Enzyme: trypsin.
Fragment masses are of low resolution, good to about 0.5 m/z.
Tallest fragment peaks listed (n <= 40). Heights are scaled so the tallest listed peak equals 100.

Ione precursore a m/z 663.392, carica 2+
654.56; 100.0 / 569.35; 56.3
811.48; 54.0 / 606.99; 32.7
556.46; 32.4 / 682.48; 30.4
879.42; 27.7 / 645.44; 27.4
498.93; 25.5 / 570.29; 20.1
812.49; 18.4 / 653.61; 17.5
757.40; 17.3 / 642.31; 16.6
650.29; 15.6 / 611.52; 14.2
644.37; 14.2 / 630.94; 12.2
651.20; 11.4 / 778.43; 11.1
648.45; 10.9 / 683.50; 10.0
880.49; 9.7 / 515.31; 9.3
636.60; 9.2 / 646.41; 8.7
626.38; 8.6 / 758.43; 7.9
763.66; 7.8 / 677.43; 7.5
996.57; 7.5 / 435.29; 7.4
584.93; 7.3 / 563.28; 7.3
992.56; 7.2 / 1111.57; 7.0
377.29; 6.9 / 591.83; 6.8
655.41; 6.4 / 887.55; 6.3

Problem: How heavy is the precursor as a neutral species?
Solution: (m/z − 1.00728) × 2 = 1324.769 Da.

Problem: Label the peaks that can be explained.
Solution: y5 at 569.35 | y6 +L at 682.48 | y7 +E at 811.48 | y9 +GK at 996.57 | y9^2 at 498.93 | y10 +D at 1111.57 | y10^2 at 556.46 | y11^2 +T at 606.99 | b5 at 515.31 | b6 +E at 644.37 | b7 +L at 757.40 | b6-H2O at 626.38 | prec-H2O^2 at 654.56 | y5 iso1 at 570.29 | y6 iso1 at 683.50 | b7 iso1 at 758.43 | y7 iso1 at 812.49

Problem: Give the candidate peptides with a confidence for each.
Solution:
- ITDGKELPIAIR, confident, 99%

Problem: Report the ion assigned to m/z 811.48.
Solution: The peak at m/z 811.48 belongs to y7, i.e. the last 7 residues (ELPIAIR), charge 1+.

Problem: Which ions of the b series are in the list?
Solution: b5, b6 and b7.